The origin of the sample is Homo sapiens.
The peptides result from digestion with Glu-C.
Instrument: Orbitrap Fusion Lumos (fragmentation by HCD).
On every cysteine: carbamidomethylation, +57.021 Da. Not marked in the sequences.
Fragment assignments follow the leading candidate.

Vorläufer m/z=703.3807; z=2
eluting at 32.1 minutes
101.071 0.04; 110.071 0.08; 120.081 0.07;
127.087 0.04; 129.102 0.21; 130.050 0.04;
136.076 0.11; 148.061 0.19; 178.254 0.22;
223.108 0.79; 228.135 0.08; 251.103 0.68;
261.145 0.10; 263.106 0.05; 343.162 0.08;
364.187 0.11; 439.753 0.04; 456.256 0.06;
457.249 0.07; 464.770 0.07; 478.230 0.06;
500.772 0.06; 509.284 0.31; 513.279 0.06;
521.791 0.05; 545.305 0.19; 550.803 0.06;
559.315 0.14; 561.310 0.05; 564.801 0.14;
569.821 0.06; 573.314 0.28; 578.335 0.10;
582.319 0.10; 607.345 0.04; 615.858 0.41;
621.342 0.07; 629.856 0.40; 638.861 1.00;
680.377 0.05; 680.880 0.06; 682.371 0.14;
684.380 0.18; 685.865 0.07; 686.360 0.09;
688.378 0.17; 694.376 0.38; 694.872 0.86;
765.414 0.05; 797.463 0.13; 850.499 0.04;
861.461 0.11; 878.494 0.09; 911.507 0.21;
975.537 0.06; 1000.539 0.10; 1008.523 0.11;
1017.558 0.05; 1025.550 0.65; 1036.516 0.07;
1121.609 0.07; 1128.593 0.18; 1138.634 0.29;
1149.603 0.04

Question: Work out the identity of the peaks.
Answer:
m/z 148.061: y1 +E
m/z 261.145: y2 +L
m/z 545.305: y4 +RQ
m/z 464.770: y7^2+ +NLR
m/z 521.791: y8^2+ +N
m/z 578.335: y9^2+ +I
m/z 251.103: b2 +SY
m/z 364.187: b3 +I
m/z 478.230: b4 +N
m/z 861.461: b7 +NLR
m/z 1017.558: b8 +R
m/z 509.284: b8^2+
m/z 573.314: b9^2+ +Q
m/z 629.856: b10^2+ +L
m/z 130.050: y1-H2O
m/z 684.380: y5-NH3
m/z 797.463: y6-NH3
m/z 911.507: y7-NH3
m/z 456.256: y7-NH3^2+
m/z 1025.550: y8-NH3
m/z 513.279: y8-NH3^2+
m/z 1138.634: y9-NH3
m/z 569.821: y9-NH3^2+
m/z 1000.539: b8-NH3
m/z 500.772: b8-NH3^2+
m/z 1128.593: b9-NH3
m/z 564.801: b9-NH3^2+
m/z 621.342: b10-NH3^2+
m/z 223.108: a2
m/z 694.376: parent-H2O^2+
m/z 694.872: parent-NH3^2+
m/z 228.135: IN internal
m/z 101.071: immonium Q
m/z 136.076: immonium Y

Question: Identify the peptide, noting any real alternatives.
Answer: SYINNLRRQLE, 99%

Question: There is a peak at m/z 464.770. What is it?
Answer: m/z: 464.770 | Ion: y7^2+ | Description: the last 7 residues (NLRRQLE), charge 2+

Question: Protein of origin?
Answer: Keratin, type II cytoskeletal 8 (KRT8, P05787), residues 142 to 152.

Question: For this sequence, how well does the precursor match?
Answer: With a calculated m/z of 703.3810, the error comes to -0.4 ppm.